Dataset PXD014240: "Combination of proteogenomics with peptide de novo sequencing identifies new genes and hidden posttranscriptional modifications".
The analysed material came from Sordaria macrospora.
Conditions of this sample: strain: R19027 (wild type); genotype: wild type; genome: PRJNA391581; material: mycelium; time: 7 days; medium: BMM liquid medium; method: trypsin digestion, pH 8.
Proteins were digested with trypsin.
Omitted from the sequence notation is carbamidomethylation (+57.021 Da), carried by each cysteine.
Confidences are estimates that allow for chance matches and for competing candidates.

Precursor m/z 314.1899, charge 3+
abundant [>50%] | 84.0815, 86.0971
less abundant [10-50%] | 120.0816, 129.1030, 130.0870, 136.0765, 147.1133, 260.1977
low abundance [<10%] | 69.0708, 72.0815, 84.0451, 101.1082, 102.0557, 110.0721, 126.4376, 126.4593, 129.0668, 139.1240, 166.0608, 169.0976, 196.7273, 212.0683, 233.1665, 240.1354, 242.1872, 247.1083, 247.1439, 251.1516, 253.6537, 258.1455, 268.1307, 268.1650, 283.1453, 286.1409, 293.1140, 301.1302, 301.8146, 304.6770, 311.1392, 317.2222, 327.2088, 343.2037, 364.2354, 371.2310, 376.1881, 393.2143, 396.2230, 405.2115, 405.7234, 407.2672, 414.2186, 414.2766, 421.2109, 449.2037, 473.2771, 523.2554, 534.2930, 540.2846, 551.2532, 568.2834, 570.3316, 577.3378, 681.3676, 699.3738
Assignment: LKEYFIK
P(correct): 95%
Chemical formula: C47H73N9O11; Monoisotopic mass: 939.5430 Da; Intensity explained: 78%; Cleavages seen: 5 of 6; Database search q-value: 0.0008
Ion assignments: imm L/I at 86.0971; imm K-NH3 at 84.0815; y1-H2O at 129.1030; y1 at 147.1133; imm F at 120.0816; y1-NH3 at 130.0870; imm Y at 136.0765; y2 at 260.1977; y3 at 407.2672; y5 at 699.3738; b2 at 242.1872; y6-NH3 2+ at 405.7234; internal KE-H2O at 240.1354; y4 at 570.3316; internal EY at 293.1140; imm E at 102.0557; b5 at 681.3676; internal YF at 311.1392; b4 at 534.2930; imm K at 101.1082; b3 at 371.2310; internal KEY at 421.2109; imm E-H2O at 84.0451; internal YF-CO at 283.1453; internal KE at 258.1455